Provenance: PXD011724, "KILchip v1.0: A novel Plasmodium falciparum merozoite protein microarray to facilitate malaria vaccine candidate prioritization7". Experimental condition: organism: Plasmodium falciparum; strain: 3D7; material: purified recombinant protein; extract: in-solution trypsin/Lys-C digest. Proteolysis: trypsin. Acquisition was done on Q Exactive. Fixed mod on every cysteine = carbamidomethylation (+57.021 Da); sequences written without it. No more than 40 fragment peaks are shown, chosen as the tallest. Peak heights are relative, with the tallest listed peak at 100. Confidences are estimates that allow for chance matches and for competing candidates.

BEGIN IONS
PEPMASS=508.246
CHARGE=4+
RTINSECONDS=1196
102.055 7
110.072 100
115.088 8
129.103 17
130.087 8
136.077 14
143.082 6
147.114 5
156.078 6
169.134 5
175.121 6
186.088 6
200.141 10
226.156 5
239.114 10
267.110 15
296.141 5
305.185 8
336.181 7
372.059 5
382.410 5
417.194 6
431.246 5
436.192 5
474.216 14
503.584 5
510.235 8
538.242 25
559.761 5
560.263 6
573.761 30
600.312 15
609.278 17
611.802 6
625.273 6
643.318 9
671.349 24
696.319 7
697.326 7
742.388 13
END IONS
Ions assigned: 147.11 = y1, 305.19 = y3, 600.31 = y6, 671.35 = y7, 336.18 = y7(2+), 742.39 = y8, 267.11 = b2, 625.27 = b5, 696.32 = b6, 417.19 = b7(2+), 474.22 = b8(2+), 538.24 = b10(2+), 573.76 = b11(2+), 609.28 = b12(2+), 129.10 = y1-H2O, 130.09 = y1-NH3, 200.14 = y2-H2O, 239.11 = a2, 115.09 = AA-CO internal, 143.08 = AA internal, 186.09 = NA internal, 102.06 = imm E, 110.07 = imm H
Likeliest peptide: HELNMAHNAGAAAAAGTHSAK
Match probability: 0.99
Mods: none
Molecular formula: C83H132N30O28S
Theoretical neutral mass: 2028.9548 Da
Share of listed intensity explained: 77%
Backbone bonds with an ion: 13 of 20
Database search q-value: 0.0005
Order not fixed by the main ion series: H1-E2, L3-M5, A9-G10, G16-H18, S19-A20